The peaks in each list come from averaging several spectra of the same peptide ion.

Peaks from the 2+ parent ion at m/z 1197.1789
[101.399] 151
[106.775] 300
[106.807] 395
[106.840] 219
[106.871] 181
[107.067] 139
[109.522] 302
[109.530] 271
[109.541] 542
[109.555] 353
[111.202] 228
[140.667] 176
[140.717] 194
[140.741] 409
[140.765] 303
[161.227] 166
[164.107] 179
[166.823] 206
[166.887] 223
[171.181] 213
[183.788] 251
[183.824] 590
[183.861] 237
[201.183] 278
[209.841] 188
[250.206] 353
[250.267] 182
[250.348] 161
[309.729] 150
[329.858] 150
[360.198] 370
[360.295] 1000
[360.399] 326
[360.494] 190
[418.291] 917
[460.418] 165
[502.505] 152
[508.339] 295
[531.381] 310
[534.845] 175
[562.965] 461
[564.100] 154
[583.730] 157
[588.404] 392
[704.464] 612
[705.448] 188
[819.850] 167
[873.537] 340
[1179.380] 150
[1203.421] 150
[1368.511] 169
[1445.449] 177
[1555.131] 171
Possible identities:
- [iTRAQ8plex]-ILGLGDLGC[Carbamidomethyl]QGMGIPVGK[iTRAQ8plex] [good, 90%]
Mods: an iTRAQ 8-plex tag on the N-terminus, carbamidomethylation on C9 and an iTRAQ 8-plex tag on K18 | Molecular formula: C91[13C]14H181N27[15N]2O29S2 | Monoisotopic mass: 2392.3432 Da | Bond coverage: 6 of 17 | Stretches of unproven order: L4-D6, L7-I14, P15-V16, G17-K18
Peak annotations: y2 +GK[iTRAQ8plex] 508.34, y4 +PV 704.46, b1 +[iTRAQ8plex]-I 418.29, b2 +L 531.38, b3 +G 588.40, b6 +LGD 873.54

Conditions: The specimen is from Arabidopsis thaliana. Peptides were fragmented with HCD.